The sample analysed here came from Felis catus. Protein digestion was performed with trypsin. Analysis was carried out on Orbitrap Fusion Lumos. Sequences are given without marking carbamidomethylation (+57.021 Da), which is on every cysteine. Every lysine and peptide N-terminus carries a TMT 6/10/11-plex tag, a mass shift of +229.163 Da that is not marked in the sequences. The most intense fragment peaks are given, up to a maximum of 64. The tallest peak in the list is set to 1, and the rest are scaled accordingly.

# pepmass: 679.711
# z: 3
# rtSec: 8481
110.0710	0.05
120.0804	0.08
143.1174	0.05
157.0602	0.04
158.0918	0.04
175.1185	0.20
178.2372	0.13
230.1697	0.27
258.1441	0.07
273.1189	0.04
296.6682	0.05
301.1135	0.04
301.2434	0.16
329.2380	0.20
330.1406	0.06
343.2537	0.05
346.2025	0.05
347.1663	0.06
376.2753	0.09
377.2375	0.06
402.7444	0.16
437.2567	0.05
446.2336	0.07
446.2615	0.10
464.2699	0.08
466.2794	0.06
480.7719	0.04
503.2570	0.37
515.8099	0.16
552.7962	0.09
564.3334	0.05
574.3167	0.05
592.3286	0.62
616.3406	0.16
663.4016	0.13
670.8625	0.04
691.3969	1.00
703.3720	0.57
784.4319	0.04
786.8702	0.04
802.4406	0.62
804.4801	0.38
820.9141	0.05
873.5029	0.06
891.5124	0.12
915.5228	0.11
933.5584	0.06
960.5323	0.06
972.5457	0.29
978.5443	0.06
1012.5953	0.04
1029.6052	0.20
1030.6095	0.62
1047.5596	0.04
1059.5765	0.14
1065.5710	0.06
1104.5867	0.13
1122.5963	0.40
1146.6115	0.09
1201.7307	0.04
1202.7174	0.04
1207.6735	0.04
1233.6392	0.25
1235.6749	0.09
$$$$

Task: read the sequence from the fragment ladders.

Taking the precursor at m/z 679.711 with its charge of 3+, we get a neutral mass of 2036.111 Da.

y ladder from the C-terminus, baseline water + proton = 19.018:
y1 175.1185: +156.1007 = R
y3 347.1663: +172.0478 = possibly D + G (order not shown)
y4 446.2336: +99.0673 = V
y5 503.2570: +57.0234 = G
y6 616.3406: +113.0836 = L/I
y7 703.3720: +87.0314 = S
y8 802.4406: +99.0686 = V
y9 915.5228: +113.0822 = L/I
y10 972.5457: +57.0229 = G
y11 1059.5765: +87.0308 = S
y12 1146.6115: +87.0350 = S
y13 1233.6392: +87.0277 = S
MH+ minus the last y ion: 803.48 = unidentified residues

b series, read from the N-terminus, starting from a proton (1.007):
b1 377.2375: +376.2302 = F with the terminal +229.16
b2 464.2699: +87.0324 = S
b3 592.3286: +128.0587 = Q
b4 691.3969: +99.0683 = V
b5 804.4801: +113.0832 = L/I
b6 891.5124: +87.0323 = S
b7 978.5443: +87.0319 = S
b8 1065.5710: +87.0267 = S
b9 1122.5963: +57.0253 = G
b10 1235.6749: +113.0786 = L/I

Together the steps give FSQVLSSSGLVSLGV<172.0478>R, with each open stretch written as its mass. L = Leu or Ile.

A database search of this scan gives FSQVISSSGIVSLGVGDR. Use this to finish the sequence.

GD accounts for the 172.0478 gap (calc. 172.048).
The peptide's calculated mass is 2036.111 Da.

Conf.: firm, 99%
Annotation: 175.1185 y1, 347.1663 y3, 446.2336 y4, 503.2570 y5, 616.3406 y6, 703.3720 y7, 802.4406 y8, 915.5228 y9, 972.5457 y10, 1059.5765 y11, 1146.6115 y12, 1233.6392 y13, 377.2375 b1, 464.2699 b2, 592.3286 b3, 691.3969 b4, 804.4801 b5, 891.5124 b6, 978.5443 b7, 1065.5710 b8, 1122.5963 b9, 1235.6749 b10, 158.0918 y1-NH3, 273.1189 y2-NH3, 330.1406 y3-NH3, 784.4319 y8-H2O, 446.2615 b2-H2O, 574.3167 b3-H2O, 873.5029 b6-H2O, 960.5323 b7-H2O, 1047.5596 b8-H2O, 1104.5867 b9-H2O, 564.3334 a3, 663.4016 a4, 258.1441 SGI internal, 120.0804 imm(F), 230.1697 intact tag